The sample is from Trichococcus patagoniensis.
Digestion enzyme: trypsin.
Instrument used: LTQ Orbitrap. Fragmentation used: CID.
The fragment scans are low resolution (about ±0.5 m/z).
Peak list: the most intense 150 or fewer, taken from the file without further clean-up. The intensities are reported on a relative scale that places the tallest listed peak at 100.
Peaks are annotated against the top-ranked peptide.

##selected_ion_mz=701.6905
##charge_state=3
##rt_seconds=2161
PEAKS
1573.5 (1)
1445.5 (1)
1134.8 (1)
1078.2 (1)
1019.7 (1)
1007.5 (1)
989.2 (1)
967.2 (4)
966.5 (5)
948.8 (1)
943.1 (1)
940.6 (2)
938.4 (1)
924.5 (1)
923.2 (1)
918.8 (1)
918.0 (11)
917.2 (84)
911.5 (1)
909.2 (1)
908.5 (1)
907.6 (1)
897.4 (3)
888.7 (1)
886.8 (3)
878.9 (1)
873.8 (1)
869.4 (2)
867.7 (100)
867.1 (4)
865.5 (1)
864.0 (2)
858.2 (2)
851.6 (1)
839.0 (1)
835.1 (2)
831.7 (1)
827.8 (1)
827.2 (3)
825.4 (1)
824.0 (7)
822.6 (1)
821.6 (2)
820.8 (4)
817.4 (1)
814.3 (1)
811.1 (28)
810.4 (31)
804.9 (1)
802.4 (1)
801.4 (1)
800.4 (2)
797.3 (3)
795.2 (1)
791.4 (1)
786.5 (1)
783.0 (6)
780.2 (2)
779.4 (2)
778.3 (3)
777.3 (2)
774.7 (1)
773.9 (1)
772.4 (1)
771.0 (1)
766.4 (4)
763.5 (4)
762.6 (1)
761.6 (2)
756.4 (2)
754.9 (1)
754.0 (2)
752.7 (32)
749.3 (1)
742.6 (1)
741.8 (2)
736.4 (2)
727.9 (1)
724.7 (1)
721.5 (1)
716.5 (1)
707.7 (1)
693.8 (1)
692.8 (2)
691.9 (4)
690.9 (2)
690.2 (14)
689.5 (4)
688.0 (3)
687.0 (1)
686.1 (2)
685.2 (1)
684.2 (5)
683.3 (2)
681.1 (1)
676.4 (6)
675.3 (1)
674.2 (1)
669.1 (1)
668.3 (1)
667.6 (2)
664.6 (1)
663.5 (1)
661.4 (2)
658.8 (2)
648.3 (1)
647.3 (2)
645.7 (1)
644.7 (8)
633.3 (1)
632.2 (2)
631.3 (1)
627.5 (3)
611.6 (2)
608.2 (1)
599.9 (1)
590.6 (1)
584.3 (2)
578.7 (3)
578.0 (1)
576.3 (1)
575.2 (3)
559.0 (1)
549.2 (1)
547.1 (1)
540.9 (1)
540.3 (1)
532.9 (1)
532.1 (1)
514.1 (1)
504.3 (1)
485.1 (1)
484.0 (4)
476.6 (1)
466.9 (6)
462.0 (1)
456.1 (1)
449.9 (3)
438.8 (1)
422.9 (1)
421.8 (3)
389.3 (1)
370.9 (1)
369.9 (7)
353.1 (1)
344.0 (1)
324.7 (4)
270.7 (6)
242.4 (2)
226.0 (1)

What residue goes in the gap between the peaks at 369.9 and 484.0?
Difference 114.1, in line with asparagine (N) (residue mass 114.0).

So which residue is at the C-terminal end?
R (arginine).

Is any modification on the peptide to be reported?
No.

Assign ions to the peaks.
y5 575.2 | y14²⁺ 810.4 | y15²⁺ +N 867.7 | y16²⁺ +V 917.2 | y16³⁺ 611.6 | y17²⁺ +V 966.5 | b4 369.9 | b5 +N 484.0 | b8 +PDD 811.1 | b13²⁺ 736.4 | b15²⁺ +GA 800.4 | y13-H2O²⁺ 752.7 | b4 iso1 370.9 | b5 iso1 485.1 | y5 iso1 576.3

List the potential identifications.
GNVVNPDDIVERYGADTLR
Confidence: almost certain, 99%
Also possible: nothing close

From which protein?
Leucine--tRNA ligase (leuS, A0A2T5IKM5), residues 582 to 600.